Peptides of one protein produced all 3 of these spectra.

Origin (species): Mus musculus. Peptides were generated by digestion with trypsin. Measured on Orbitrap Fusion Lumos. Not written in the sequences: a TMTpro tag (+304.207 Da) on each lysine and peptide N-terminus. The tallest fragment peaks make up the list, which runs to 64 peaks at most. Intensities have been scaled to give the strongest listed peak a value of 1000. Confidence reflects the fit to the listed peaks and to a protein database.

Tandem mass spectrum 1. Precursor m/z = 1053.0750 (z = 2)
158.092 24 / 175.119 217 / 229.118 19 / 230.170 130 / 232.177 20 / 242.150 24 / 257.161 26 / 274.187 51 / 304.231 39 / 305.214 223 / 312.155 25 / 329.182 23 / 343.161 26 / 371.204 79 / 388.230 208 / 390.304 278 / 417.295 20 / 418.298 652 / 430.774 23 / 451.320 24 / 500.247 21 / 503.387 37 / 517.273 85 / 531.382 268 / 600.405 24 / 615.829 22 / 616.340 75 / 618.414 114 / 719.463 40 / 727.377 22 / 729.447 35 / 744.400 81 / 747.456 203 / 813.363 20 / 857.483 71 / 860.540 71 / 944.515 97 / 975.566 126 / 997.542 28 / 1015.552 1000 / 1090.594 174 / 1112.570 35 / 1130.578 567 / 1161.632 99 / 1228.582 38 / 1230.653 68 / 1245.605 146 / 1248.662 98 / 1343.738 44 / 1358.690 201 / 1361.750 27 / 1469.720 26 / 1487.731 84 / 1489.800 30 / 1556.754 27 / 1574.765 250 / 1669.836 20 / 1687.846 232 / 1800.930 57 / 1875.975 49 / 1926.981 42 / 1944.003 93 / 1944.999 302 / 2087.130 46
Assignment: LLSELDDASLQVENVR
Confidence: firm, 99%
Runners-up: none
Fragment assignments: y1-NH3 (158.092), y1 (175.119), int LD (229.118), int LQ (242.150), y2-NH3 (257.161), y2 (274.187), whole tag (305.214), int SLQ (329.182), int VEN (343.161), y3-NH3 (371.204), y3 (388.230), a1 (390.304), b1 (418.298), y4-NH3 (500.247), a2 (503.387), y4 (517.273), b2 (531.382), b3-H2O (600.405), y5 (616.340), b3 (618.414), a4 (719.463), y6-NH3 (727.377), b4-H2O (729.447), y6 (744.400), b4 (747.456), y7 (857.483), b5 (860.540), y8 (944.515), b6 (975.566), y9-H2O (997.542), y9 (1015.552), b7 (1090.594), y10-H2O (1112.570), y10 (1130.578), b8 (1161.632), y11-NH3 (1228.582), b9-H2O (1230.653), y11 (1245.605), b9 (1248.662), b10-H2O (1343.738), y12 (1358.690), b10 (1361.750), y13-H2O (1469.720), y13 (1487.731), b11 (1489.800), y14-H2O (1556.754), y14 (1574.765), y15-H2O (1669.836), y15 (1687.846)

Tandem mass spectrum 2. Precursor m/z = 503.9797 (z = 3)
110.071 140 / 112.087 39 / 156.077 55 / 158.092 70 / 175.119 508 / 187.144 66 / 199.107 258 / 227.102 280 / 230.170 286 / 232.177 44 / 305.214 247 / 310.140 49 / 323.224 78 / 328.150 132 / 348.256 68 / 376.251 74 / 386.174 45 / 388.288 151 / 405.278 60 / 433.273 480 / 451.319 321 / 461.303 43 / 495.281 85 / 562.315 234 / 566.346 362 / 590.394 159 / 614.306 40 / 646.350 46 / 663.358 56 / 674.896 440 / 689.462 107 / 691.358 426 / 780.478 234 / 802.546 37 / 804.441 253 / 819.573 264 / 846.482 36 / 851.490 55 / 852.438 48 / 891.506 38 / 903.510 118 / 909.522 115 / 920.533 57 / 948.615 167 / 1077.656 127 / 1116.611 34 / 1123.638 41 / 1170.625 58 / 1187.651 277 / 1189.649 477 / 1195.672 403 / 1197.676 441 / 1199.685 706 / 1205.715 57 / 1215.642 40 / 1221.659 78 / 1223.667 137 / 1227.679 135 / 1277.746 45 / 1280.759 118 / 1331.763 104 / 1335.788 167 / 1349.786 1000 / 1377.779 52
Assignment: QEEIVKR
Confidence: firm, 99%
Runners-up: none
Fragment assignments: imm(R-NH3) (112.087), y1-NH3 (158.092), y1 (175.119), whole tag (305.214), a1 (405.278), b1 (433.273), b2 (562.315), y2-NH3 (590.394), a3 (663.358), y3-NH3 (689.462), b3 (691.358), y4-NH3 (802.546), b4 (804.441), y4 (819.573), b5 (903.510), y5 (948.615), y6 (1077.656)

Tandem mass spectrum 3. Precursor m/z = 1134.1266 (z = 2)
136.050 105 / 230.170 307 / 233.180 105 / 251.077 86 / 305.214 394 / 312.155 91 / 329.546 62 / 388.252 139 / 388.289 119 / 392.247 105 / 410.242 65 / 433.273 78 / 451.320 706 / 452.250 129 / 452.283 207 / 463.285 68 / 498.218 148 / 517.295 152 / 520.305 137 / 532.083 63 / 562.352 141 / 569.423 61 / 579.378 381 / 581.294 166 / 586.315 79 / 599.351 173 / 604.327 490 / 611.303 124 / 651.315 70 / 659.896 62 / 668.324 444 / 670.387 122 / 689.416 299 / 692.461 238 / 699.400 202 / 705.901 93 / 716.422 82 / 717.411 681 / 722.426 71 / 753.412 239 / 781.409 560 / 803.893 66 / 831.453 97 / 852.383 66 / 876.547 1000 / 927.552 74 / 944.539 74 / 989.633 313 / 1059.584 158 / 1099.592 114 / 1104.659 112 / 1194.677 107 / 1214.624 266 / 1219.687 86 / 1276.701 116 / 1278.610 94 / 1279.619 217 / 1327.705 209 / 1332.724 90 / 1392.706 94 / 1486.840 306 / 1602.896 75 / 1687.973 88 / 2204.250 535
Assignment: M(+15.99)ESLPLGDDLPSLQK
Confidence: firm, 99%
Runners-up: none
Fragment assignments: whole tag (305.214), y1 (451.320), b1 (452.250), int PLGDD (498.218), b2-CH4SO (517.295), y2-NH3 (562.352), y2 (579.378), b2 (581.294), b3-CH4SO (604.327), int PLGDDL (611.303), b3 (668.324), y3 (692.461), b4-CH4SO (717.411), a4 (753.412), b4 (781.409), y5 (876.547), b6-CH4SO (927.552), y6 (989.633), b8-CH4SO (1099.592), y7 (1104.659), b9-CH4SO (1214.624), y8 (1219.687), y9 (1276.701), b9 (1278.610), b10-CH4SO (1327.705), y11 (1486.840)

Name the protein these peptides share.
Utrophin (Utrn, E9Q6R7).